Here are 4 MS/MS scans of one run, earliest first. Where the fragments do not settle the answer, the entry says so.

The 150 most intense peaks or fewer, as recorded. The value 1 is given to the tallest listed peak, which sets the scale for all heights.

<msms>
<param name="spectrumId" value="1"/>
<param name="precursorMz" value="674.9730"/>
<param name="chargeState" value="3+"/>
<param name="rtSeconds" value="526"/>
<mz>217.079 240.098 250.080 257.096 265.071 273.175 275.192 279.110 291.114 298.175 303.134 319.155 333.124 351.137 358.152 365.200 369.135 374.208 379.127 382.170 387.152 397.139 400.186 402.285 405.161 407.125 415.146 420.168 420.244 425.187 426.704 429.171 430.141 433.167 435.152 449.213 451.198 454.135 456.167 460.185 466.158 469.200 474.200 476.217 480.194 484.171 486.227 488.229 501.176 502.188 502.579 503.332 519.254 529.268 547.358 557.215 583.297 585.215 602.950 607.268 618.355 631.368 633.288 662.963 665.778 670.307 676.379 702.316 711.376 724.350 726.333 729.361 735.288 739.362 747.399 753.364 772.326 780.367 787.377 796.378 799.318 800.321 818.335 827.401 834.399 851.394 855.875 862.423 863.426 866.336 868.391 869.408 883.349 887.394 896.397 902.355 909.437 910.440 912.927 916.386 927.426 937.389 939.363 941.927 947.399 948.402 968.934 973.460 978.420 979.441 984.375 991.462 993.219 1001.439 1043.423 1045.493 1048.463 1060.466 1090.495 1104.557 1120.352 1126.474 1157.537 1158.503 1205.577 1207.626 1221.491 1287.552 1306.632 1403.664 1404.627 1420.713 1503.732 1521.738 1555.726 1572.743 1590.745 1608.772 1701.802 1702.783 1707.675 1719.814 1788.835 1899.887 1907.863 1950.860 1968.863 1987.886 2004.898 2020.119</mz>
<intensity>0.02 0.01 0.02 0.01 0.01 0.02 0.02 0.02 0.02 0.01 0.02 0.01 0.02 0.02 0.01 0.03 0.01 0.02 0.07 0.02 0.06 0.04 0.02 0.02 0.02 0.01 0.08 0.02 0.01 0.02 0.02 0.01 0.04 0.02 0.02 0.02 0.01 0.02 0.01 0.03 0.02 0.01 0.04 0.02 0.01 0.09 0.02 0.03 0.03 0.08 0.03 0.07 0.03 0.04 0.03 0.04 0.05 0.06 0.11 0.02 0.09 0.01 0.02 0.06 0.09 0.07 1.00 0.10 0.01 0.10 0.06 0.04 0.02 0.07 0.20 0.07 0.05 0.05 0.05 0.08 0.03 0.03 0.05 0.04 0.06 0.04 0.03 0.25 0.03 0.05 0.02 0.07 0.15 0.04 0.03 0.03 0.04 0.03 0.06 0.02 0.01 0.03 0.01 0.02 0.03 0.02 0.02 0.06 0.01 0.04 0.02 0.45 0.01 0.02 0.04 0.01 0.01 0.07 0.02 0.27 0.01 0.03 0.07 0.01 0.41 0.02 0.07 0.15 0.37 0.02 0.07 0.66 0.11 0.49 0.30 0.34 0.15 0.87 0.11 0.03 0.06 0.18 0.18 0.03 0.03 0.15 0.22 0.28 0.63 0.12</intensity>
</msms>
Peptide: (pyro)-ESSESTNTTIEDEDTKVR
ID confidence: tentative
Peak annotations:
- y14, 1608.772
- y12, 1420.713
- y13, 1521.738
- y8, 991.462
- y10, 1205.577
- y11, 1306.632
- y9, 1104.557
- y7, 862.423
- y6, 747.399
- y15-H2O, 1719.814
- y14-H2O, 1590.745
- y13-H2O, 1503.732
- y5, 618.355
- b5-H2O, 484.171
- b5, 502.188
- b4, 415.146
- y14-NH3(2+), 796.378
- y15(2+), 869.408
- y4, 503.332
- y16(2+), 912.927
- b6-H2O, 585.215
- a4, 387.152
- y8-H2O, 973.460
- b4-H2O, 397.139
- y7 isotope, 863.426
- b9-NH3, 902.355
- y6-H2O(2+), 365.200
- y3, 402.285
- y6(2+), 374.208
- b17-NH3(2+), 916.386
- int. SEST, 405.161
- y12-NH3, 1403.664

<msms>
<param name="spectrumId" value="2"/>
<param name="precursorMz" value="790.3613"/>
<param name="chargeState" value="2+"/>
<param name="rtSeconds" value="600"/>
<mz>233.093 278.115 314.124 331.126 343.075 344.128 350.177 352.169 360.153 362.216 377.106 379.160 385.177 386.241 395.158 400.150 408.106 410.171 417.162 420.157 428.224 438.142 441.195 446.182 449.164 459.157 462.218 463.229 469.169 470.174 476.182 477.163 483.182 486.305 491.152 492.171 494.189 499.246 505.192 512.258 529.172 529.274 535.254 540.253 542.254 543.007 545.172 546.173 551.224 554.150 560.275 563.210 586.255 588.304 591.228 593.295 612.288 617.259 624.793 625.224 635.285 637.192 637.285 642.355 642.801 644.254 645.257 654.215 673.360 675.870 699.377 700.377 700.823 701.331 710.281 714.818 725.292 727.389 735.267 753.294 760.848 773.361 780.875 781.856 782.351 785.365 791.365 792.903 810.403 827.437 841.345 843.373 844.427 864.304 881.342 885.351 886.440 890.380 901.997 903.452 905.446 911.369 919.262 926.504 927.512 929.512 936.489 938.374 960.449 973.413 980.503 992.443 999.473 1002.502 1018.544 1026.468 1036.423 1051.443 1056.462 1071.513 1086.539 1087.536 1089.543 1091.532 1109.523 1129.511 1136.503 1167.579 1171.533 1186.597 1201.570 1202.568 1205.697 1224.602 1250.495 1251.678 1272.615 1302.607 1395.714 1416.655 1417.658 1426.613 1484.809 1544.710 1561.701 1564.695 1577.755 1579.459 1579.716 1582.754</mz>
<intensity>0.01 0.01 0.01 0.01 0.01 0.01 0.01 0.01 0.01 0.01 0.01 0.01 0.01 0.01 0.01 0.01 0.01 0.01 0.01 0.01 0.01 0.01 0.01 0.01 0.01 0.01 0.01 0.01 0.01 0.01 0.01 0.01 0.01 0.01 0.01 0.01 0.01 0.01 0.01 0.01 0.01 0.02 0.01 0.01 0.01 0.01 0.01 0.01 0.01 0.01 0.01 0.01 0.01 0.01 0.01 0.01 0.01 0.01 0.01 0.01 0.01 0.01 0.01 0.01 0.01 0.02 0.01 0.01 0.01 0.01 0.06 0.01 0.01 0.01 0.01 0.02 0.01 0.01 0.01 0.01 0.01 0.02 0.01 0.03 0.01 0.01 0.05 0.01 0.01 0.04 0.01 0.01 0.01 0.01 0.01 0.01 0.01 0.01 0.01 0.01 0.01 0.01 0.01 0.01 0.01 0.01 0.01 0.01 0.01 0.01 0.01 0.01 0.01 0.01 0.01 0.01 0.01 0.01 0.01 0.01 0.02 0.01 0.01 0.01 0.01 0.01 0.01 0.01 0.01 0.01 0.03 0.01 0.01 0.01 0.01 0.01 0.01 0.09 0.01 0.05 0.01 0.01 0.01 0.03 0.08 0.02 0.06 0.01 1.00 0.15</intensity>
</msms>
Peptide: YNTDC(cam)VQGLTH(cam)SK
ID confidence: fair
Peak annotations:
- parent, 1579.716
- y11, 1302.607
- y6, 699.377
- y12, 1416.655
- y7, 827.437
- parent-NH3(2+), 781.856
- y10, 1201.570
- y9, 1086.539
- y4, 529.274
- y8, 926.504
- b6, 753.294
- y7-NH3, 810.403
- a6, 725.292
- b2, 278.115
- y5, 642.355
- y12 isotope, 1417.658
- parent-NH3(2+) isotope, 782.351
- b4, 494.189
- b6-H2O, 735.267
- b5, 654.215
- b7, 881.342
- y3, 428.224
- b4-H2O, 476.182
- b3, 379.160
- y11-H2O(2+), 642.801
- y6 isotope, 700.377
- b8, 938.374
- y9-NH3(2+), 535.254
- y8 isotope, 927.512
- b5-NH3, 637.192
- b7-NH3, 864.304
- b4-NH3, 477.163
- b9, 1051.443
- int. NTD, 331.126
- y10 isotope, 1202.568
- y9 isotope, 1087.536

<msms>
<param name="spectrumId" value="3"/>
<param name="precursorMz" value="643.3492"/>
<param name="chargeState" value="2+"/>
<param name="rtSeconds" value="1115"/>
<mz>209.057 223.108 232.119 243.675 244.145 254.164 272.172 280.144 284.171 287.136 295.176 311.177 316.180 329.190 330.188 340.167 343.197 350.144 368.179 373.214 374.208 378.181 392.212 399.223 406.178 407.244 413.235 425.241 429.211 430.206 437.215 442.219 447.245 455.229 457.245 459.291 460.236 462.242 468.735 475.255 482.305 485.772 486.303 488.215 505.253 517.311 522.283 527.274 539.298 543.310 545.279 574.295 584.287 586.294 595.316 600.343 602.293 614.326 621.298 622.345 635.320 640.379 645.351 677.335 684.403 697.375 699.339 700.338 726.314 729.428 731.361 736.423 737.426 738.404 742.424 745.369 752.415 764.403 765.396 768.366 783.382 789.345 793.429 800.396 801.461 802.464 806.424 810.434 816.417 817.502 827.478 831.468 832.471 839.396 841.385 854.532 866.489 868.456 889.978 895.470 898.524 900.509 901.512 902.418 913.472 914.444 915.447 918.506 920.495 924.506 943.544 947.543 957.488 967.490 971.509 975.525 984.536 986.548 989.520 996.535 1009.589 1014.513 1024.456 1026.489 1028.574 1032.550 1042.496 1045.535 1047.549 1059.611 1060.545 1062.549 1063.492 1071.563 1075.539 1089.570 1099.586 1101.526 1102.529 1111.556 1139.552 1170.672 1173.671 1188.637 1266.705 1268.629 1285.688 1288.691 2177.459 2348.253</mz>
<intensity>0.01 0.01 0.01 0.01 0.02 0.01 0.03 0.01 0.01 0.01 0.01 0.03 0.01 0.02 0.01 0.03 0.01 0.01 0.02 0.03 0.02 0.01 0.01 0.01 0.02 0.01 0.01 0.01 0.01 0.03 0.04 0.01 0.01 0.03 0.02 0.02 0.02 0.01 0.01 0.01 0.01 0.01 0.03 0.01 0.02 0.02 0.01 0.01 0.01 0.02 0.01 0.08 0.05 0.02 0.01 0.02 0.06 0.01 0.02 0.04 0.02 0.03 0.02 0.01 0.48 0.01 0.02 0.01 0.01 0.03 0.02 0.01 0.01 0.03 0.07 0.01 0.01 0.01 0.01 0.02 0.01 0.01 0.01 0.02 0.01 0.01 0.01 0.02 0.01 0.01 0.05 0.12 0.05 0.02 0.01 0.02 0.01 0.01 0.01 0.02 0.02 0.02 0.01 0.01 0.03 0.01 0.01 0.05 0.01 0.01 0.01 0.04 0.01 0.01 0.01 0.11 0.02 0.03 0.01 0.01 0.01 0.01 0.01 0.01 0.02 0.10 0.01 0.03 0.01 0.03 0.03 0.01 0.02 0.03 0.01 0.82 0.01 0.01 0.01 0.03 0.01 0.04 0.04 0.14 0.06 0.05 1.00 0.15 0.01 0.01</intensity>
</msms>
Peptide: PVGGGSFPTITPR
ID confidence: firm
Mods: none | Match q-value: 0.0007 | From protein: Protein disulfide-isomerase A6 (Pdia6, Q922R8) | Species: Mus musculus | Residues the ladder does not order: none
Peak annotations:
- parent, 1285.688
- y11, 1089.570
- y6, 684.403
- y12, 1188.637
- y7, 831.468
- y9, 975.525
- y10, 1032.550
- a7, 574.295
- b7, 602.293
- y8, 918.506
- y7 isotope, 832.471
- b7-H2O, 584.287
- b6-H2O, 437.215
- y11-H2O, 1071.563
- b4, 311.177
- y3, 373.214
- b6, 455.229
- b10, 913.472
- b12, 1111.556
- y2, 272.172
- y4, 486.303
- b10-H2O, 895.470
- y8-H2O, 900.509
- b8, 699.339
- b9, 800.396
- y8-H2O isotope, 901.512
- y11(2+), 545.279
- b11, 1014.513
- b8 isotope, 700.338

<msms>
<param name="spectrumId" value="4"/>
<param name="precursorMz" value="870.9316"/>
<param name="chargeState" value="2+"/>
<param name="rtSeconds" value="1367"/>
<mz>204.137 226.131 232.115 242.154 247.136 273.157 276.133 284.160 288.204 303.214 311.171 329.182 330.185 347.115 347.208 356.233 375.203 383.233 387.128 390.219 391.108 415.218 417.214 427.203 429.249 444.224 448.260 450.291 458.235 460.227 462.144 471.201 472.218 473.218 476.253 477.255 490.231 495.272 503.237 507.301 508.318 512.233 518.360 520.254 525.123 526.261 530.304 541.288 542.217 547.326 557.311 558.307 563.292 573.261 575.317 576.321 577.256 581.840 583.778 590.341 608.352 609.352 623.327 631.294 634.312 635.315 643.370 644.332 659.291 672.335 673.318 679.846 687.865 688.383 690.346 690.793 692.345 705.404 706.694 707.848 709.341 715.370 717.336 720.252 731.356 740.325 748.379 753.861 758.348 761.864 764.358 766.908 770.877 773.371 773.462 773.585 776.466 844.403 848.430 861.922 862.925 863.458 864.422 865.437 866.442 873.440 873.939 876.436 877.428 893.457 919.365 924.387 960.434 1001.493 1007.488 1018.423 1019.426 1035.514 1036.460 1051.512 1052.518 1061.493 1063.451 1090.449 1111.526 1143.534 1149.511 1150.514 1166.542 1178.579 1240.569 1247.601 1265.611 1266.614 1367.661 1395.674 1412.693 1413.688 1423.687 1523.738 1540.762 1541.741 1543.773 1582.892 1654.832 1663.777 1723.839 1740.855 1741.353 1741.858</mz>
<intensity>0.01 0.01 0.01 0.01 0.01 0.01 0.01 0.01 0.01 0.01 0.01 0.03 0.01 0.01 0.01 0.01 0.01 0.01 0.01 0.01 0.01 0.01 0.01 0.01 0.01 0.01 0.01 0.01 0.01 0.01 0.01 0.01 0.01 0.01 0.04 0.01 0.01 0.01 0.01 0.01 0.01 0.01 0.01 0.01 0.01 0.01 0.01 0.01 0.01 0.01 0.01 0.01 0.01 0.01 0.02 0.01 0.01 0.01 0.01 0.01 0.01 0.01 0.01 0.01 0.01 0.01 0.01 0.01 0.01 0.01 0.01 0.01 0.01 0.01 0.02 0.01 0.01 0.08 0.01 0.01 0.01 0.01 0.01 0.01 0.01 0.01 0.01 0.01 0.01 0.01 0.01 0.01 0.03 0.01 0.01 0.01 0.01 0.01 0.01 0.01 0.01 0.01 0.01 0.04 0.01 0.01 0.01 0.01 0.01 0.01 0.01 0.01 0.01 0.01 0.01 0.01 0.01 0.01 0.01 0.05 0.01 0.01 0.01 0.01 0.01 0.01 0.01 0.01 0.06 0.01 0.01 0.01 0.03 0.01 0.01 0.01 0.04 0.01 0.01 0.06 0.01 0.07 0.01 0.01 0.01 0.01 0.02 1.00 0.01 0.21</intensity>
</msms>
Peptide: SIQFVDWC(cam)PTGFKVG
ID confidence: firm
Mods: carbamidomethylation on C8 | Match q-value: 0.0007 | Residues the ladder does not order: S1-I2, G11-G15
Peak annotations:
- parent, 1740.855
- parent isotope, 1741.858
- y7, 705.404
- y10, 1166.542
- y13-NH3, 1523.738
- y9, 1051.512
- y12, 1412.693
- b4, 476.253
- y8, 865.437
- y13(2+), 770.877
- b3, 329.182
- y11, 1265.611
- b6, 690.346
- b5, 575.317
- a4, 448.260
- b8, 1036.460
- int. QFVD, 490.231
- a5, 547.326
- b5-H2O, 557.311
- parent-H2O(2+), 861.922
- y13-H2O(2+), 761.864
- y8 isotope, 866.442
- y9 isotope, 1052.518
- b5 isotope, 576.321
- y11 isotope, 1266.614
- y5, 507.301
- y7-NH3, 688.383
- b3 isotope, 330.185
- b6-H2O, 672.335
- y9(2+), 526.261
- b7, 876.436
- y6, 608.352
- y12-NH3, 1395.674
- y10-NH3, 1149.511
- b4 isotope, 477.255
- y10(2+), 583.778
- b5-NH3, 558.307
- y11-H2O, 1247.601
- y6-H2O, 590.341
- y13, 1540.762
- y10-NH3 isotope, 1150.514
- b6-NH3, 673.318
- y6 isotope, 609.352
- y12 isotope, 1413.688
- b3-H2O, 311.171

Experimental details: The sample comes from Mus musculus. Brain tissue sonicated in urea/SDS lysis buffer, lipid and nucleic acid removal, pre-clearing, enrichment of azide-labelled proteins on DBCO agarose beads, digestion, desalting; nanoElute C18 25 cm, 32 min gradient, timsTOF Pro DDA-PASEF. Digestion protease: trypsin. Recorded on timsTOF Pro.